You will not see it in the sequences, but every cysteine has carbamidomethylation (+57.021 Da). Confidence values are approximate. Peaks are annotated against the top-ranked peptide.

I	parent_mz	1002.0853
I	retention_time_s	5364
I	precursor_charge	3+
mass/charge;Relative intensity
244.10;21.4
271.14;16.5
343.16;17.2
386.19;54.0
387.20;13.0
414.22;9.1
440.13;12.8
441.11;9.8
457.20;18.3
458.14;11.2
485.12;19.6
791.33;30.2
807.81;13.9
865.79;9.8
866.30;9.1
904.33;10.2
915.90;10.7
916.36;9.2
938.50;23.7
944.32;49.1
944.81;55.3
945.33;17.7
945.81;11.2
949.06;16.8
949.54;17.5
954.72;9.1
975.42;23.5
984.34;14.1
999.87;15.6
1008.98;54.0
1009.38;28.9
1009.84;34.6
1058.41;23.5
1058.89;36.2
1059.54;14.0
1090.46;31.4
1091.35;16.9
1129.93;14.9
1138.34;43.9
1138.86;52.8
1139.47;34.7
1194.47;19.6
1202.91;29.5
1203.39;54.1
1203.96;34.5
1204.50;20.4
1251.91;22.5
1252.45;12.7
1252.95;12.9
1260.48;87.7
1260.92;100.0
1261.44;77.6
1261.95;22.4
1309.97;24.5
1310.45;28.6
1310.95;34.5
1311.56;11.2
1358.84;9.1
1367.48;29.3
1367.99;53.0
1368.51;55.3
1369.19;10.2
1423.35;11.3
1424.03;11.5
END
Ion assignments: {"271.14": "b3", "386.19": "b4", "387.20": "b4 iso1", "457.20": "a5", "791.33": "y6", "807.81": "y13²⁺", "865.79": "y14²⁺", "904.33": "y7", "915.90": "y15²⁺", "944.81": "y16²⁺", "954.72": "y24³⁺", "975.42": "y8", "999.87": "y17-H2O²⁺", "1008.98": "y17²⁺", "1058.89": "y18²⁺", "1090.46": "y9", "1091.35": "y9 iso1", "1138.86": "y19²⁺", "1202.91": "y20²⁺", "1260.92": "y21²⁺", "1310.45": "y22²⁺", "1367.99": "y23²⁺"}
Best hit: AAQDVDECVEGTDNCHIDAICQNTP[Oxidation]R
Reliability: 70%
Runners-up: something else, 30%
Neutral mass: 3003.234 Da

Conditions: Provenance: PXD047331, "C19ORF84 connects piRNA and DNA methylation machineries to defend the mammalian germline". The sample was obtained from Mus musculus. Digestion was done with trypsin. MS/MS on Orbitrap Fusion Lumos, fragmentation by HCD. Expect fragment mass errors of up to 0.5 m/z.